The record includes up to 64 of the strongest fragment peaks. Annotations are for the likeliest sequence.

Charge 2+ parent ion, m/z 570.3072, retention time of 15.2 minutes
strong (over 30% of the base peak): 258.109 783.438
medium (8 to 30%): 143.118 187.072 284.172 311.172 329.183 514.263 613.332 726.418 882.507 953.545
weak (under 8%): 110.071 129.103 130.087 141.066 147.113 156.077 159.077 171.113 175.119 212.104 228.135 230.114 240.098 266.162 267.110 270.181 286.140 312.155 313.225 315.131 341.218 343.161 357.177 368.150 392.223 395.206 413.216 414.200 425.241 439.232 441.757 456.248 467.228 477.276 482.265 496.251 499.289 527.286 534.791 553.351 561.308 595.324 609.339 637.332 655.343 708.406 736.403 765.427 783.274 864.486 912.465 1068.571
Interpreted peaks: 147.113 (y1+ +K) | 284.172 (y2+ +H) | 413.216 (y3+ +E) | 514.263 (y4+ +T) | 613.332 (y5+ +V) | 726.418 (y6+ +L) | 783.438 (y7+ +G) | 392.223 (y7++) | 882.507 (y8+ +V) | 441.757 (y8++) | 953.545 (y9+ +A) | 477.276 (y9++) | 1068.571 (y10+ +D) | 534.791 (y10++) | 187.072 (b2+ +AD) | 258.109 (b3+ +A) | 357.177 (b4+ +V) | 414.200 (b5+ +G) | 527.286 (b6+ +L) | 129.103 (y1-H2O+) | 130.087 (y1-NH3+) | 266.162 (y2-H2O+) | 395.206 (y3-H2O+) | 496.251 (y4-H2O+) | 595.324 (y5-H2O+) | 708.406 (y6-H2O+) | 765.427 (y7-H2O+) | 240.098 (b3-H2O+) | 159.077 (a2+) | 230.114 (a3+) | 329.183 (a4+) | 499.289 (a6+) | 561.308 (precursor-H2O++) | 143.118 (internal-AV-CO) | 171.113 (internal-AV) | 228.135 (internal-AVG) | 267.110 (internal-EH) | 270.181 (internal-VGL) | 286.140 (internal-DAV) | 341.218 (internal-AVGL) | 343.161 (internal-DAVG) | 467.228 (internal-VTEH) | 110.071 (imm H)
Interpretation: ADAVGLVTEHK 0.99
PTMs: none | Elemental formula: C49H82N14O17 | Matched intensity: 88% | Bond coverage: 10 of 10 | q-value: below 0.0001 | Taxon: Methanococcus maripaludis | Measured neutral mass: 1138.600 Da | Residues whose order the peaks leave open: none

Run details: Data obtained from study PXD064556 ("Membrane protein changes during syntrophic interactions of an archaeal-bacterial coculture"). The study's record names Nitratidesulfovibrio vulgaris str. Hildenborough and Methanococcus maripaludis S2. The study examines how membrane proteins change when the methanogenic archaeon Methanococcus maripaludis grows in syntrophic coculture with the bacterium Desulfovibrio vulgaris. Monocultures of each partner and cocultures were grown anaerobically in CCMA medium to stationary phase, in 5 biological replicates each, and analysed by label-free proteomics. Sample conditions: treatment: monoculture; material: whole cells; medium: CCMA medium, anaerobic, 37 °C; time: stationary phase. Proteins were cut into peptides with trypsin. Peptides were fragmented with HCD and the spectra were recorded on Orbitrap Exploris 480.